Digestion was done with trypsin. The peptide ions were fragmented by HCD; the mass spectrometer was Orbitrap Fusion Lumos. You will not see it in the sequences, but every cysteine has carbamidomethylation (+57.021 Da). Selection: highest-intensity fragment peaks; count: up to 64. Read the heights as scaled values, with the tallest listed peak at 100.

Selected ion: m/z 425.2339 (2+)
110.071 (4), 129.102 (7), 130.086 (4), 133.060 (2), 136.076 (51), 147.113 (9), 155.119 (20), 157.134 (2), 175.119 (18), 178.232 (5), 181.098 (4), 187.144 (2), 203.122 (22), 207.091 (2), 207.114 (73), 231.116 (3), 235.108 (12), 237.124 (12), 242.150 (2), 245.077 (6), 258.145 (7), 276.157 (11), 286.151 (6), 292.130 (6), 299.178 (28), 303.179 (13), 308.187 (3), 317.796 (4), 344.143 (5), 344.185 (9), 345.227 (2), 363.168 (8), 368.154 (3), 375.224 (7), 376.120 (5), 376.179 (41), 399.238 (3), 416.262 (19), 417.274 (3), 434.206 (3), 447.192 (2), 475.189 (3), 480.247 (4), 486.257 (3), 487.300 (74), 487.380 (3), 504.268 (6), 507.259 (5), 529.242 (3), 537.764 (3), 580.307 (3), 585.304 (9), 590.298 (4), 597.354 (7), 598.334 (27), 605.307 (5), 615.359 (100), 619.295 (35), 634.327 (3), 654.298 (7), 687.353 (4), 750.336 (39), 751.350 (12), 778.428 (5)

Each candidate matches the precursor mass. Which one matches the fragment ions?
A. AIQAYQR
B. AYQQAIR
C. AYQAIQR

Best fit: C

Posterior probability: 0.99
Annotated peaks:
136.076: Imm-Y
175.119: y1
207.114: a2
235.108: b2
242.150: int IQ
286.151: y2-NH3
292.130: int YQ
303.179: y2
308.187: y5++
363.168: b3
399.238: y3-NH3
416.262: y3
434.206: b4
487.300: y4
598.334: y5-NH3
615.359: y5
778.428: y6
Probable second peptide in the scan: VMDEVEK (2+, m/z 425.20): y1 147.113, b2 231.116, y2 276.157, y3 375.224, b4 475.189, y4 504.268, y5 619.295, y6 750.336